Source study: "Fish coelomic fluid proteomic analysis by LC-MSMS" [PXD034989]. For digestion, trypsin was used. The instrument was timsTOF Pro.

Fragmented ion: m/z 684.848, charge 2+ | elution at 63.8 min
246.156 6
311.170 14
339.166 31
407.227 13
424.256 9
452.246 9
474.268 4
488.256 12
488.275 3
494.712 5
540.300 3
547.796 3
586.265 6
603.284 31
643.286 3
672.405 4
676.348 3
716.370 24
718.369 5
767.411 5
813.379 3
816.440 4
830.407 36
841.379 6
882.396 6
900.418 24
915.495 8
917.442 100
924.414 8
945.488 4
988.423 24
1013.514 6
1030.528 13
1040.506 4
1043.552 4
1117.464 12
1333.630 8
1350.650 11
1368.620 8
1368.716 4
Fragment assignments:
246.156,y2
311.170,a3
339.166,b3
424.256,a4
452.246,b4
488.256,y4
586.265,y5-NH3
603.284,y5
716.370,y6
813.379,y7-NH3
830.407,y7
900.418,y8-NH3
917.442,y8
1013.514,y9-NH3
1030.528,y9
Top candidate: (-17.03)-QNLLSNLDNQAR, about even; (-17.03)-QNLISNLDNQAR, about even